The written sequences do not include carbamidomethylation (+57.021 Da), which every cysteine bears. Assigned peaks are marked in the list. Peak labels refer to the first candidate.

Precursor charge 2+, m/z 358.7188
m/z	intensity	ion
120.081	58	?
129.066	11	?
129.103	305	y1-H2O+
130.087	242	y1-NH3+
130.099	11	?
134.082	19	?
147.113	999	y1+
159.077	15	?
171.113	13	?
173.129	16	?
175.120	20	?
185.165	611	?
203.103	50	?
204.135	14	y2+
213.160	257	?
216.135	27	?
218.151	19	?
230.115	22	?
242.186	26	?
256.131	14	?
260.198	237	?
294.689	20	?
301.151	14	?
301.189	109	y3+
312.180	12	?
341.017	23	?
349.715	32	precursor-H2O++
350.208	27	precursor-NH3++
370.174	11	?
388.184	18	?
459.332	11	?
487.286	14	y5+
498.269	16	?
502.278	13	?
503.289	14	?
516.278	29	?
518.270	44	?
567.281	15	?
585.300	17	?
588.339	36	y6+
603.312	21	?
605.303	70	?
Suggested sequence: KTSVPGK
Match probability: 98%
Modified residues: none | Formula: C31H57N9O10 | Explained intensity: 50% | Backbone bonds with an ion: 5 of 6 | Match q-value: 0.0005 | Source protein: Zgc:153704 (A0A8P4GUE9) | Order not fixed by the main ion series: S3-V4

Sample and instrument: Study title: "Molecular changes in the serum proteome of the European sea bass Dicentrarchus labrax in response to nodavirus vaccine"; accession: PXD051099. Biological source: Dicentrarchus labrax. Sample details: material: blood serum. The proteins had been digested by trypsin. Data were collected on Orbitrap Exploris 480.